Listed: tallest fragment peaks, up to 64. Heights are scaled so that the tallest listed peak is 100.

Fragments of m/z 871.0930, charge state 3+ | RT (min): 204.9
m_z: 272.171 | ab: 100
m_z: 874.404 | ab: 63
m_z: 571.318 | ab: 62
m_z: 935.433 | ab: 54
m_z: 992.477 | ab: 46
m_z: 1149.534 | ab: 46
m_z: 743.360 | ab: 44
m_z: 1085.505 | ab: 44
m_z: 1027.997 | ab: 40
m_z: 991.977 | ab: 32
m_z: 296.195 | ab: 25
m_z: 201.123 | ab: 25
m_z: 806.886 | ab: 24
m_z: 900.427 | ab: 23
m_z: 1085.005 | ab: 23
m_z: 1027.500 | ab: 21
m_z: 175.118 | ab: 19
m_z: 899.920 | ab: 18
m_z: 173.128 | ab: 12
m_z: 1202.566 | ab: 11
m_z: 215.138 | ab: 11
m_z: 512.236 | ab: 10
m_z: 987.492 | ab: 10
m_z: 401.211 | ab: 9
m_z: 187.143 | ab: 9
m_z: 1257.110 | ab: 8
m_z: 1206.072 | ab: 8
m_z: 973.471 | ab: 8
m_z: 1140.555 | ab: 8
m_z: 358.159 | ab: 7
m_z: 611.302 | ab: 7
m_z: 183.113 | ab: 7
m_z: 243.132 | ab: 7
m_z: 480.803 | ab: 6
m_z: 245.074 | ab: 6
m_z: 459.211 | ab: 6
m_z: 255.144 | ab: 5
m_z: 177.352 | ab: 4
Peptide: VTIEDAIAADQIFNTLMGDAVEPR + a sodium ion in place of a proton (+21.982 Da) (site open)
Match confidence: highly likely, 90%
Protein match: DNA gyrase subunit B (gyrB, Q9I7C2)
What each peak is: {"y1": 175.118, "y2": 272.171, "y3": 401.211, "y5": 571.318, "y7": 743.360, "y8": 874.404, "y9": 987.492, "y11": 1202.566, "y16^2": 899.920, "y17^2": 935.433, "y18^2": 991.977, "y19^2": 1027.500, "y20^2": 1085.005, "y22^2": 1206.072, "b2": 201.123, "b11": 1149.534, "y2-NH3": 255.144, "b2-H2O": 183.113, "b3-H2O": 296.195, "b6-H2O": 611.302, "a2": 173.128, "internal TI-CO": 187.143, "internal TI": 215.138, "internal IE": 243.132, "internal ED": 245.074, "internal IED": 358.159, "y16^2 13C": 900.427, "y18^2 13C": 992.477, "y19^2 13C": 1027.997, "y20^2 13C": 1085.505}

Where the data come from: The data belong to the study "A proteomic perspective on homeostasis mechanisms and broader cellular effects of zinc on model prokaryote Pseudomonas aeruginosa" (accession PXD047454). The sample was sourced from Pseudomonas aeruginosa PAO1. The sample: material: cells; medium: M9 minimal medium; time: 16 h (mid-log phase). The proteins were cleaved with trypsin. Data were collected on Q Exactive.